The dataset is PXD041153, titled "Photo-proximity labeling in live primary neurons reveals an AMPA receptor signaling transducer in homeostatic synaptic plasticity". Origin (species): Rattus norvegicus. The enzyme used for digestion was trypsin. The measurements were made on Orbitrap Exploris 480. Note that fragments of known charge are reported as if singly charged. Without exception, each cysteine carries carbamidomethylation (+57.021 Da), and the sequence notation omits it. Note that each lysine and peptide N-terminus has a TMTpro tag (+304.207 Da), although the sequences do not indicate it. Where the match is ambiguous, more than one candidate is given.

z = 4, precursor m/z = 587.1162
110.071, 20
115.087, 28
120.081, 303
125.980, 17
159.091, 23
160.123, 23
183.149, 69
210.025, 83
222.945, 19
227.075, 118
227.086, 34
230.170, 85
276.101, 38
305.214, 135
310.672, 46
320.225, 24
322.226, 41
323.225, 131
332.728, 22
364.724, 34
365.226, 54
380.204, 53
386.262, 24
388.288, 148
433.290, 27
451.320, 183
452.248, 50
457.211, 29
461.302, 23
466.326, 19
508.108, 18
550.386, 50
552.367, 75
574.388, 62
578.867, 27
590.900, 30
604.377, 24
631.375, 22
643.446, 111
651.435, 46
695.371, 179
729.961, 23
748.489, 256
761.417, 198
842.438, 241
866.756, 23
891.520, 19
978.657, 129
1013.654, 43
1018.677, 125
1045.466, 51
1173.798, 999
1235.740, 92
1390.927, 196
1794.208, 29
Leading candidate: M(+15.99)VSGFIPLKPTVK
Certainty: 0.99
Elemental formula: C91[13C]21H188N18[15N]6O26S
Error: -0.7 ppm
Bonds covered: 9 of 12
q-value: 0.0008
Precursor neutral mass: 2344.436 Da
Order not shown by the fragments: V2-G4, P7-L8
Assigned peaks: y1+ = 451.32; y2+ = 550.39; y3+ = 651.44; y4+ = 748.49; y5++ = 590.90; y7+ = 1390.93; b1+ = 452.25; b4+ = 695.37; b5+ = 842.44; b4-CH4SO+ = 631.38; b6-CH4SO+ = 891.52; int. PLK = 643.45; imm(F) = 120.08; intact tag = 305.21